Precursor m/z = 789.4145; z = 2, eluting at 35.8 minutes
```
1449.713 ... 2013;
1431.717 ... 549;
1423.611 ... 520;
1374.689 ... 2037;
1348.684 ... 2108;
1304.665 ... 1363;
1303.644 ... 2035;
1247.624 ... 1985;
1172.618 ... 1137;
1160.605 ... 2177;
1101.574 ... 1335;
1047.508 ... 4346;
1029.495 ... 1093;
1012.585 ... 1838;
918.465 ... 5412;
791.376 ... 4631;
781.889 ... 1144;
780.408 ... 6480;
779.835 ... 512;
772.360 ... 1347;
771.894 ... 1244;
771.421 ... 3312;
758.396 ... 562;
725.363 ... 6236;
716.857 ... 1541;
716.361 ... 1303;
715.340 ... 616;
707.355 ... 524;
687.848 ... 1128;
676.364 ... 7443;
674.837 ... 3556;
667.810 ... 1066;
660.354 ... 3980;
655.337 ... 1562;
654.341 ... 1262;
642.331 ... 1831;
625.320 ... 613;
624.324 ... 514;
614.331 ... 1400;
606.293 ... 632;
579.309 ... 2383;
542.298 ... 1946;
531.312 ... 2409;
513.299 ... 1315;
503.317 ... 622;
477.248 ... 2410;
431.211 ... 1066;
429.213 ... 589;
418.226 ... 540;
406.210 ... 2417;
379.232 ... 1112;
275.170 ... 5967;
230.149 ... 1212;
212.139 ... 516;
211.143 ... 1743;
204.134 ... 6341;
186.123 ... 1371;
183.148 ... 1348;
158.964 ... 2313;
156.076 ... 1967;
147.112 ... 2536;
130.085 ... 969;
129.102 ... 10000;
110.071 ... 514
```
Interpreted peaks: 129.102 y1-18, 130.085 y1-17, 147.112 y1, 186.123 y2-18, 204.134 y2, 212.139 b2-18, 230.149 b2, 275.170 y3, 406.210 y4, 418.226 b4, 431.211 internal TSLE, 477.248 y5, 503.317 a5, 513.299 b5-18, 531.312 b5, 606.293 y6, 660.354 b6, 674.837 y13^2+, 687.848 b13^2+, 707.355 b14-18^2+, 716.361 b14^2+, 716.857 y14-17^2+, 725.363 y14^2+, 771.421 b7-17, 772.360 y8-18, 780.408 parent-18^2+, 918.465 y9, 1029.495 y10-18, 1047.508 y10, 1101.574 b10, 1160.605 y11, 1172.618 b11, 1247.624 y12, 1303.644 b12, 1348.684 y13, 1374.689 b13, 1431.717 b14, 1449.713 y14
Likeliest peptide: KTTSLEKPSEAMAGK
Confidence: 99%
Other candidates: n/a
Modified residues: none
Chemical formula: C66H116N18O24S
Theoretical neutral mass: 1576.8131 Da
Mass error: +0.9 ppm
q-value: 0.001
Measured neutral mass: 1576.814 Da

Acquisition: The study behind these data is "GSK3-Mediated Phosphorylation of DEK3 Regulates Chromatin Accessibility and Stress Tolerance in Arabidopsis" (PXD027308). Origin (species): Arabidopsis thaliana. Recorded for this sample: material: seedling nuclei; time: 10 days old; genotype: DEK3 T313D-GFP (phospho-mimic); treatment: GFP immunoprecipitation; extract: anti-GFP pull-down of cross-linked nuclear extract. Proteolysis was carried out with trypsin. Instrument: Q Exactive (fragmentation by HCD).